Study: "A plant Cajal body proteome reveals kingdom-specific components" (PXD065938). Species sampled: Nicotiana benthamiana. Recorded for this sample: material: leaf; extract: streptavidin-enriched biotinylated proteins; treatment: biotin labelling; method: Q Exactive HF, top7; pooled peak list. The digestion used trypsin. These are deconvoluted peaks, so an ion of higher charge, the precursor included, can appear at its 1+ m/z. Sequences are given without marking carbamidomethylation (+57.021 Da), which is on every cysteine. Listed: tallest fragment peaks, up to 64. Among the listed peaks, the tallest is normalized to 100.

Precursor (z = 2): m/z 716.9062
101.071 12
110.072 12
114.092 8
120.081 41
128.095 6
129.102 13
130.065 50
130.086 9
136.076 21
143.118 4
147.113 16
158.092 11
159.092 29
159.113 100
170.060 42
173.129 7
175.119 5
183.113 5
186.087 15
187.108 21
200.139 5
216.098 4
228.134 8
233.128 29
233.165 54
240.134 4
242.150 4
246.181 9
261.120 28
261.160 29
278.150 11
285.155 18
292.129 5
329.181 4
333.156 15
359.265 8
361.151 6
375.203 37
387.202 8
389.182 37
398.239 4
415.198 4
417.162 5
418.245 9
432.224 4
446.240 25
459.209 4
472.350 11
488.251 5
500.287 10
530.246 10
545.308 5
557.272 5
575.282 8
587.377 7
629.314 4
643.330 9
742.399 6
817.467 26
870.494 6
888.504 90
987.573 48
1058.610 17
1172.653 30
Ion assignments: y1 +K 147.113, y2 +V 246.181, y3 +I 359.265, y4 +L 472.350, y5 +D 587.377, y7 +TE 817.467, y8 +A 888.504, y9 +V 987.573, y10 +A 1058.610, y11 +N 1172.653, b2 +LF 261.160, b3 +N 375.203, b4 +A 446.240, b5 +V 545.308, y1-H2O 129.102, y1-NH3 130.086, y8-H2O 870.494, a2 233.165, a4 418.245, internal NA-CO 158.092, internal NA 186.087, internal AVA 242.150, internal NAV 285.155, internal FNA 333.156, internal ATED 417.162, internal FNAV 432.224, internal TEDL 459.209, F immonium 120.081
Best hit: LFNAVATEDLIVK
Confidence: 99%
Could also be: none close
Mods: none
Chemical formula: C66H109N15O20
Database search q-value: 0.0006
Observed mass: 1431.798 Da
Residues the ladder does not order: L1-F2, T7-E8